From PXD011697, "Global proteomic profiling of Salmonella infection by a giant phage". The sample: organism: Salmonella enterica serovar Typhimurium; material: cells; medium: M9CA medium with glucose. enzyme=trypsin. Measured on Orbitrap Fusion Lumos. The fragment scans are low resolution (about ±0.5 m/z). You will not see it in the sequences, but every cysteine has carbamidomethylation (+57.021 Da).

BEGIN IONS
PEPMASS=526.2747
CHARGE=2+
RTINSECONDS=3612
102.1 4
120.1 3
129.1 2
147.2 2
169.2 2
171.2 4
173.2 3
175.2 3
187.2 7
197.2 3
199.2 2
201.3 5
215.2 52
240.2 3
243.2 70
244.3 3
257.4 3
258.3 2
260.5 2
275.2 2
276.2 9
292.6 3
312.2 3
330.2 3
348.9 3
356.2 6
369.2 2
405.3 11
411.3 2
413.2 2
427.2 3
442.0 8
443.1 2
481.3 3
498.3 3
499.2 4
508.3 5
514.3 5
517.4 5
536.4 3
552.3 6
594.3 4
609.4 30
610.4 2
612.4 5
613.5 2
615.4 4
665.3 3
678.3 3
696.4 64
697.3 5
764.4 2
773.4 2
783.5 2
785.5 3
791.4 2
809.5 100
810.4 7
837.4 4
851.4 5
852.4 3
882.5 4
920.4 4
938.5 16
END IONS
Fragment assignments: 120.1 Imm-F | 175.2 y1 | 215.2 a2 | 243.2 b2 | 276.2 y2 | 356.2 b3 | 405.3 y3 | 552.3 y4 | 609.4 y5 | 610.4 y5 iso1 | 678.3 y6-18 | 696.4 y6 | 697.3 y6 iso1 | 791.4 y7-18 | 809.5 y7 | 810.4 y7 iso1 | 920.4 y8-18 | 938.5 y8
Rank 1: LELSGFETR [very strong]
Molecular formula: C46H74N12O16
Calculated mass: 1050.5346 Da
Mass error: +0.3 ppm
Backbone bonds with an ion: 8 of 8